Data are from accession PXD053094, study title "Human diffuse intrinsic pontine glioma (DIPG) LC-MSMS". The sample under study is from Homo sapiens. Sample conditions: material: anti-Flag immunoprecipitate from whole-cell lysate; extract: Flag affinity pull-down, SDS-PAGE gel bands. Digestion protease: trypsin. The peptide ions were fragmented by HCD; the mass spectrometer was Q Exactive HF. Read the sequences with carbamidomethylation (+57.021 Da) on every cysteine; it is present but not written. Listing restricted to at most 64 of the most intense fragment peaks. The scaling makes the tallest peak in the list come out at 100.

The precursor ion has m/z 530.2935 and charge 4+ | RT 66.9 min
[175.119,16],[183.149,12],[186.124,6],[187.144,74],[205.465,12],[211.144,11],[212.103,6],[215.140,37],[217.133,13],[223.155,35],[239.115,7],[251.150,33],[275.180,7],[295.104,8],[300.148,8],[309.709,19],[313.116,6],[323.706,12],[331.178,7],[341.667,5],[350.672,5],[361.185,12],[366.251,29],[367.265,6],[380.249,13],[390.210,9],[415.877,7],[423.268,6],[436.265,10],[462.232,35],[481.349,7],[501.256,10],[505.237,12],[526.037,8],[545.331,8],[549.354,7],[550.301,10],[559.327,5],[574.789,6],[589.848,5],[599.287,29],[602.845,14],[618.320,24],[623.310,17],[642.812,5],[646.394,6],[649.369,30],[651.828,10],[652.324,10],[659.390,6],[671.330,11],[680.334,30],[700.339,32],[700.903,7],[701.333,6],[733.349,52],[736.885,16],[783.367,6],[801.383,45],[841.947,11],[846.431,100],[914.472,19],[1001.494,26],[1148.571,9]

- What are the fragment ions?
  175.12,y1 +R
361.19,y3 +GE
462.23,y4 +T
599.29,y5 +H
300.15,y5^2
700.34,y6 +T
350.67,y6^2
801.38,y7 +T
914.47,y8 +L
1001.49,y9 +S
501.26,y9^2
1148.57,y10 +F
574.79,y10^2
623.31,y11^2 +P
415.88,y11^3
651.83,y12^2 +G
680.33,y13^2 +G
736.89,y14^2 +L
841.95,y16^2 +PL
251.15,b2 +HI
436.27,b4 +GK
646.39,b6 +PL
323.71,b6^2
380.25,b7^2 +L
559.33,b11^2
602.85,b12^2 +S
659.39,b13^2 +L
341.67,y6-H2O^2
783.37,y7-H2O
642.81,y12-H2O^2
671.33,y13-H2O^2
700.90,b14-H2O^2
223.16,a2
526.04,precursor-NH3^4
183.15,PL-CO internal
186.12,GK internal
187.14,LT-CO internal
211.14,PL internal
212.10,GGP internal
215.14,LT internal
239.12,TH internal
652.32,y12^2 isotope

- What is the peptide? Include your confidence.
  HIGKPLLGGPFSLTTHTGER
Match confidence: very high, 99%

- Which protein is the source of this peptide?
  Protein SCO1 homolog, mitochondrial (SCO1, O75880), residues 130 to 149.

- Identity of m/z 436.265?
  Ion: b4. m/z: 436.265. Corresponds to the first 4 residues (HIGK), charge 1+.